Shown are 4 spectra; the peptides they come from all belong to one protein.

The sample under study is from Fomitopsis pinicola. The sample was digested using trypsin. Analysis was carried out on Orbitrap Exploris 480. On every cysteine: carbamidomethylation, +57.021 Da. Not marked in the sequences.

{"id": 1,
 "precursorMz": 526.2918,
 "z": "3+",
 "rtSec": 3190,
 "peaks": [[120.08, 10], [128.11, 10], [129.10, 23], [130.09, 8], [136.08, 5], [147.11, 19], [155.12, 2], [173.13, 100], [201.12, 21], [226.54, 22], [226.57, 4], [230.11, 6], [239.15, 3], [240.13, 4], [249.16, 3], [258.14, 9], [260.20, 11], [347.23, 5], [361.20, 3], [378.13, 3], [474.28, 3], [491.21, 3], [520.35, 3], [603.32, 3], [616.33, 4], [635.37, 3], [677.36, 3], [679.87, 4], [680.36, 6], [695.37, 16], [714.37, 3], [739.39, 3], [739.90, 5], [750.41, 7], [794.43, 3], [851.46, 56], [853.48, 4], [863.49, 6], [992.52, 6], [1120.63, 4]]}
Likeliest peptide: VTQQKEIDDFLIK
Confidence: very high, 99%
Marked peaks: 120.08 immonium F; 129.10 y1-H2O; 130.09 y1-NH3; 147.11 y1; 173.13 a2; 201.12 b2; 230.11 int. TQ; 260.20 y2; 378.13 int. DDF; 491.21 int. IDDF; 520.35 y4; 616.33 y10-NH3++; 635.37 y5; 679.87 y11-H2O++; 680.36 y11-NH3++; 714.37 b6; 739.39 y12++; 739.90 y12++ isotope; 750.41 y6; 863.49 y7; 992.52 y8; 1120.63 y9
Another precursor seems to contribute: SIGVSNFSIK (2+), giving 258.14 b3; 347.23 y3; 695.37 y6; 851.46 y8

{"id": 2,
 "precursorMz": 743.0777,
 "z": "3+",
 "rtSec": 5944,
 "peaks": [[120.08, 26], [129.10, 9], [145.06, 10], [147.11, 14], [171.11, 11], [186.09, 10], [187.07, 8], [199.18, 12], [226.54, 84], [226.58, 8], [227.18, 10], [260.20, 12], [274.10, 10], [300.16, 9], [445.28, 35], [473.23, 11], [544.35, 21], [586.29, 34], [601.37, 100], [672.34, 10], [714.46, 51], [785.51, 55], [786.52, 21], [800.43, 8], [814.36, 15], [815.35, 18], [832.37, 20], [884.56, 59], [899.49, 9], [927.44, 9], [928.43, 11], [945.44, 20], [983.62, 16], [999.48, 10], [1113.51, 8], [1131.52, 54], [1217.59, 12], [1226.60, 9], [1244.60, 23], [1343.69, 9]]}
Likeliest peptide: SGETENTLIADLVVALGVGQIK
Confidence: very high, 99%
Marked peaks: 129.10 y1-H2O; 145.06 b2; 147.11 y1; 171.11 int. VA; 186.09 int. GQ; 187.07 int. GE; 199.18 int. LI-CO; 227.18 int. LI; 260.20 y2; 274.10 b3; 300.16 int. IAD; 445.28 y4; 544.35 y5; 601.37 y6; 814.36 b8-H2O; 815.35 b8-NH3; 832.37 b8; 884.56 y9; 927.44 b9-H2O; 928.43 b9-NH3; 945.44 b9; 983.62 y10; 1113.51 b11-H2O; 1131.52 b11; 1226.60 b12-H2O; 1244.60 b12

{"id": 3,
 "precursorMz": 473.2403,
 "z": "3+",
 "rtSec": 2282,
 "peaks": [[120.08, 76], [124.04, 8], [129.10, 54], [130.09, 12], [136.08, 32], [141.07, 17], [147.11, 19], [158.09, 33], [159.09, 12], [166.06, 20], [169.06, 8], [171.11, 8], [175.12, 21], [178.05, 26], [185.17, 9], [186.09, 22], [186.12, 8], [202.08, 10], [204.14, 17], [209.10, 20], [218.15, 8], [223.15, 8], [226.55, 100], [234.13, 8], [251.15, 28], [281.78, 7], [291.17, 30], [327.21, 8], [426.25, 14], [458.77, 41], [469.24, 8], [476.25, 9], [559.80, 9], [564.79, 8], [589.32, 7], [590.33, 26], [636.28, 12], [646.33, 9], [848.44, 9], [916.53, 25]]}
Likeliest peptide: NANSDPTKWISGK
Confidence: very high, 99%
Marked peaks: 129.10 y1-H2O; 130.09 y1-NH3; 147.11 y1; 158.09 a2; 159.09 immonium W; 169.06 b2-NH3; 186.09 b2; 186.12 y2-H2O; 204.14 y2; 291.17 y3; 458.77 y8++; 559.80 y10++; 590.33 y5; 916.53 y8

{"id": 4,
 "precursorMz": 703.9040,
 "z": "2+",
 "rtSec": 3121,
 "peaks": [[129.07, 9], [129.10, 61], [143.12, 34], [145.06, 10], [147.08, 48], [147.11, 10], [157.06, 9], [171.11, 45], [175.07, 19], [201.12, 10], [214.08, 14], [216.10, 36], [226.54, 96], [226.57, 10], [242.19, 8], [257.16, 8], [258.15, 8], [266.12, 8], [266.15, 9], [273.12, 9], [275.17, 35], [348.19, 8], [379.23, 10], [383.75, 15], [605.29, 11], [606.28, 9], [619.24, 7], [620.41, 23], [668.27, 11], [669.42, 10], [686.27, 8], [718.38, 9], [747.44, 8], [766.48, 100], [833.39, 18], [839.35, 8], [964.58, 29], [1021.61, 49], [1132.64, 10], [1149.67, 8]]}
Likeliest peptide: GLSQGPTPPALLKQ
Confidence: very high, 99%
Marked peaks: 129.07 y1-H2O; 143.12 a2; 147.08 y1; 171.11 b2; 201.12 int. LS; 216.10 int. SQ; 242.19 int. LK; 257.16 y2-H2O; 258.15 b3; 266.15 int. PPA; 273.12 int. SQG; 275.17 y2; 379.23 int. PPAL; 383.75 y7++; 620.41 int. PPALLK; 669.42 y6; 766.48 y7; 964.58 y9; 1021.61 y10; 1132.64 b12; 1149.67 y11

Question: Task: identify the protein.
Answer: phosphopyruvate hydratase (FOMPIDRAFT_1026101, S8F7G9, Fomitopsis schrenkii).

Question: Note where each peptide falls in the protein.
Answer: VTQQKEIDDFLIK (84-96), NANSDPTKWISGK (264-276), SGETENTLIADLVVALGVGQIK (375-396), GLSQGPTPPALLKQ (429-442).

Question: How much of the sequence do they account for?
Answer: A total of 62 of 442 residues (14%).